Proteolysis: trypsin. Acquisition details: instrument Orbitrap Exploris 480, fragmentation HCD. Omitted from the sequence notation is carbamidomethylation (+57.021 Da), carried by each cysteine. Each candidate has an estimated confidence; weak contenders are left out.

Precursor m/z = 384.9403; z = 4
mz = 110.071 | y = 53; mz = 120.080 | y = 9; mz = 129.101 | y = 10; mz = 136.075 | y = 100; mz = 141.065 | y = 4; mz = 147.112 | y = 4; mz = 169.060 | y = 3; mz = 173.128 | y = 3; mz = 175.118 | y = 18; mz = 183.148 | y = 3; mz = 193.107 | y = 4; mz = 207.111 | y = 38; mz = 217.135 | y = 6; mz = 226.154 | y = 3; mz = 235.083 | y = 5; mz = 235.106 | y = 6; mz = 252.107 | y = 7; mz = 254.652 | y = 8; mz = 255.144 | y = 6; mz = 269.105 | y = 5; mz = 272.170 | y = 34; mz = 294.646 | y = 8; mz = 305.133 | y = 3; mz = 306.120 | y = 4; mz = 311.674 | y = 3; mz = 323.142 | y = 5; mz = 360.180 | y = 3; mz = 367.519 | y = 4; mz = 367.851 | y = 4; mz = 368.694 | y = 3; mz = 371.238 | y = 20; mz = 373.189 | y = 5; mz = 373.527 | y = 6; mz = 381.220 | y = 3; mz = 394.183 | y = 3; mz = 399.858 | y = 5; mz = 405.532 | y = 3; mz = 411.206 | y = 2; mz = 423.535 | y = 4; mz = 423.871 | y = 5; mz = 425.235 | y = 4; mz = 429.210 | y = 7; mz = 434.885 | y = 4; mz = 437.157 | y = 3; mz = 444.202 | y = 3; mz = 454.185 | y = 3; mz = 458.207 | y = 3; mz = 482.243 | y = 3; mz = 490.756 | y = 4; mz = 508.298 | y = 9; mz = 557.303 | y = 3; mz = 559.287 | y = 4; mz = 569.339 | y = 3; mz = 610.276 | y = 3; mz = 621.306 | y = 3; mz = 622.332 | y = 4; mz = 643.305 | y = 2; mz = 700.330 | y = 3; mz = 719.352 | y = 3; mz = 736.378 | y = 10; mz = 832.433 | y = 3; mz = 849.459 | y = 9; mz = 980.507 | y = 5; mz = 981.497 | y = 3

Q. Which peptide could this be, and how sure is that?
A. AYANHMINNHVPR
How sure: 99%

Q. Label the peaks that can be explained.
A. 175.12 y_1 +R | 272.17 y_2 +P | 371.24 y_3 +V | 508.30 y_4 +H | 254.65 y_4(2+) | 622.33 y_5 +N | 311.67 y_5(2+) | 736.38 y_6 +N | 368.69 y_6(2+) | 849.46 y_7 +I | 425.24 y_7(2+) | 980.51 y_8 +M | 490.76 y_8(2+) | 559.29 y_9(2+) +H | 373.19 y_9(3+) | 411.21 y_10(3+) +N | 434.89 y_11(3+) +A | 235.11 b_2 +AY | 458.21 b_8(2+) | 255.14 y_2-17 | 719.35 y_6-17 | 360.18 y_6-17(2+) | 832.43 y_7-17 | 482.24 y_8-17(2+) | 643.31 y_11-17(2+) | 207.11 a_2 | 252.11 NH internal | 269.11 HM internal | 323.14 ANH internal | 454.19 ANHM internal | 110.07 H immonium | 136.08 Y immonium | 373.53 y_9(3+) isotope

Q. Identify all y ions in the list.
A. y1, y2, y3, y4, y5, y6, y7, y8, y9, y10 and y11.

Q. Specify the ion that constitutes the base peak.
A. Peak at m/z 136.075, assigned Y immonium: the immonium ion of tyrosine.

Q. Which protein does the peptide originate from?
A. Pogo transposable element with ZNF domain (POGZ, Q7Z3K3), residues 785 to 797.

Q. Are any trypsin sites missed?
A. No missed cleavages.